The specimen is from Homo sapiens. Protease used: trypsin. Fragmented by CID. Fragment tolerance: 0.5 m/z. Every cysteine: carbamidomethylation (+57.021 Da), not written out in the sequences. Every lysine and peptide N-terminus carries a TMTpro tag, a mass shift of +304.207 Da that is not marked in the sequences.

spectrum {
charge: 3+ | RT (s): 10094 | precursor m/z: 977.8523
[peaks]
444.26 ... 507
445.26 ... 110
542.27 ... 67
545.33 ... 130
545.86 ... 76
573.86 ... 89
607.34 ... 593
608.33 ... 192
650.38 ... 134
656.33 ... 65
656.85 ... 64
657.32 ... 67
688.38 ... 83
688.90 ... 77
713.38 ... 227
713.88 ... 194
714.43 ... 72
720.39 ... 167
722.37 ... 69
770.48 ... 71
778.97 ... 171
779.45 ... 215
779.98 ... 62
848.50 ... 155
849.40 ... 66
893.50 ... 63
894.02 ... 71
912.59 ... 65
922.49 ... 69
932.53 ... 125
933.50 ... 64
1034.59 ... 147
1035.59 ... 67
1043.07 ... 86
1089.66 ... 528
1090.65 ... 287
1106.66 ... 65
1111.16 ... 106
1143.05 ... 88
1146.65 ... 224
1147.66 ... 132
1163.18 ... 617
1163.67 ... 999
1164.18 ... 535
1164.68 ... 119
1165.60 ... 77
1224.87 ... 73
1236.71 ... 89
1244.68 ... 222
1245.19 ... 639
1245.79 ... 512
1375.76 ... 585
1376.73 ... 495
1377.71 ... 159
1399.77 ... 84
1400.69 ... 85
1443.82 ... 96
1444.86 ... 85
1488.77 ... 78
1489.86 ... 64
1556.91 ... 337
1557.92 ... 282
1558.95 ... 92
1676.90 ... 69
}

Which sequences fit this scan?
PM(+15.99)TPTQIGPSLLPIMWQLYPDGR
Certainty: confident, 98%

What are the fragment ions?
y4 444.26; y5 607.34; y6 720.39; y8 1034.59; y11 1375.76; y11++ 688.38; y12 1488.77; y15++ 893.50; b3 650.38; b7 1089.66; b7++ 545.33; b8 1146.65; b8++ 573.86; b11 1443.82; b11++ 722.37; b12 1556.91; b12++ 778.97; b17++ 1106.66; b18++ 1163.18; b19++ 1244.68; b11-H2O++ 713.38; y7 or b5 848.50; y4 iso1 445.26; y5 iso1 608.33; y8 iso1 1035.59; b7 iso1 1090.65; b8 iso1 1147.66; y11 iso1 1376.73; b11 iso1 1444.86; y12 iso1 1489.86; b12 iso1 1557.92

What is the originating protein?
T-cell leukemia/lymphoma protein 1A (TCL1A, P56279), residues 61 to 83.

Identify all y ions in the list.
y4, y5, y6, y8, y11, y12 and y15.